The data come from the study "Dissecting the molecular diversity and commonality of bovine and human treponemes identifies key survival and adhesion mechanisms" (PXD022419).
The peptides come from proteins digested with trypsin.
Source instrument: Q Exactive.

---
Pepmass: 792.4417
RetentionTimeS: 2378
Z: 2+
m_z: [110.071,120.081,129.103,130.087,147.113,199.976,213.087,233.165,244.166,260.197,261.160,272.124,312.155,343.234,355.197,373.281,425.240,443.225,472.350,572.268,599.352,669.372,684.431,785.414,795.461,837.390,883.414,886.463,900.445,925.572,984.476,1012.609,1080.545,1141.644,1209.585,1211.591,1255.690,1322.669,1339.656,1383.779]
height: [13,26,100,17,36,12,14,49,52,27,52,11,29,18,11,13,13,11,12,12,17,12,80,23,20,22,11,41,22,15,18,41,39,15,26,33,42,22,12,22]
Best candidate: AEKNESLQPDVILK, high, 90%
PTMs: none | Intensity explained: 55% | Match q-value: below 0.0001 | Protein match: Translation initiation factor IF-2 (infB, A0AAE6IRQ9) | Observed mass: 1582.869 Da | Stretches of unproven order: A1-E2, L7-Q8, P9-D10
Ion assignments: 129.103 y1-18; 684.431 y6; 1255.690 y11; 1012.609 y9; 147.113 y1; 1211.591 b11; 312.155 b3-17; 260.197 y2; 1383.779 y12; 900.445 b8; 795.461 y7-17; 130.087 y1-17; 1141.644 y10; 925.572 y8; 213.087 internal PD; 373.281 y3; 425.240 internal PDVI; 472.350 y4; 572.268 b5; 443.225 b4; 883.414 b8-17
Likely also present: FLIEGHTADINQPK/2 at m/z 791.92, with 244.166 y2; 261.160 b2; 599.352 y5; 785.414 y7; 886.463 y8; 984.476 b9; 1080.545 y10; 1209.585 y11; 1322.669 y12; 1339.656 b12